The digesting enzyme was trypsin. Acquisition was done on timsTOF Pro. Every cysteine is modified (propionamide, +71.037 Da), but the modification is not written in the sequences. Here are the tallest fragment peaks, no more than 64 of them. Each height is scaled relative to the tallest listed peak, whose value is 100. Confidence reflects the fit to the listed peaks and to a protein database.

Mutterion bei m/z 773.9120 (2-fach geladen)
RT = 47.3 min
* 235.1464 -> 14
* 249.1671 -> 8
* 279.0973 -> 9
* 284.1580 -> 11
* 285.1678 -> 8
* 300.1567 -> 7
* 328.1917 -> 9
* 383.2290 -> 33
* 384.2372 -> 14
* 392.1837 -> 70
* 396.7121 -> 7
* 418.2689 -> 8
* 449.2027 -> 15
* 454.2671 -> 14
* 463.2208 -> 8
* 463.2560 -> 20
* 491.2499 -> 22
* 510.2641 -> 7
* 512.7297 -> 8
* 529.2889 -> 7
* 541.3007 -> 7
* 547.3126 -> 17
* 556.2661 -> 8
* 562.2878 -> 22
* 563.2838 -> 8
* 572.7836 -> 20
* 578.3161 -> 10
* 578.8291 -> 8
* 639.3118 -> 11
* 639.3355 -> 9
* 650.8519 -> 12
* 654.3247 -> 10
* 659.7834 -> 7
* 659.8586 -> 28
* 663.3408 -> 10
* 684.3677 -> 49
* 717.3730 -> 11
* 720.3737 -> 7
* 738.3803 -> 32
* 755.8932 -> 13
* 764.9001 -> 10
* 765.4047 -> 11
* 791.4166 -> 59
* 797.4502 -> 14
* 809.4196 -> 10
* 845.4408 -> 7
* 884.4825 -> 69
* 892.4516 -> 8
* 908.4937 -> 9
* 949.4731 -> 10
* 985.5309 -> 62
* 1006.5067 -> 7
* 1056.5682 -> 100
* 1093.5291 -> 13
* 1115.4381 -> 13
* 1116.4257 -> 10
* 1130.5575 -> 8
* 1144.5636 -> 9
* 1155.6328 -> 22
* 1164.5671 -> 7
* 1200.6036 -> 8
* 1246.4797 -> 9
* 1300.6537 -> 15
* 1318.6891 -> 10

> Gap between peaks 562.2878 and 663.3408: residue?
A residue mass of 101.0477, that of threonine (T), matches the observed gap of 101.0530.

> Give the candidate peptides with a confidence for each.
LDYVATSIHEAVTK
Assignment confidence: 0.99
Also possible: none

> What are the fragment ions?
279.0973 → int(DY)
300.1567 → int(EAV)
392.1837 → b3
418.2689 → y4
449.2027 → int(DYVA)
463.2560 → a4
491.2499 → b4
529.2889 → y5-H2O
547.3126 → y5
556.2661 → b10-H2O++
562.2878 → b5
578.3161 → y11++
650.8519 → y12-H2O++
659.8586 → y12++
663.3408 → b6
684.3677 → y6
717.3730 → y13++
764.9001 → precursor-H2O++
765.4047 → precursor-NH3++
797.4502 → y7
845.4408 → b8-H2O
884.4825 → y8
985.5309 → y9
1056.5682 → y10
1155.6328 → y11
1200.6036 → b11
1318.6891 → y12

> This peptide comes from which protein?
Aspartate aminotransferase, cytoplasmic (GOT1, P17174), residues 398 to 411.

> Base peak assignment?
m/z 1056.5682 represents y10, namely the last 10 residues (ATSIHEAVTK), charge 1+.

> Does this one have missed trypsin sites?
There are none.

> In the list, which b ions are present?
b3, b4, b5, b6 and b11.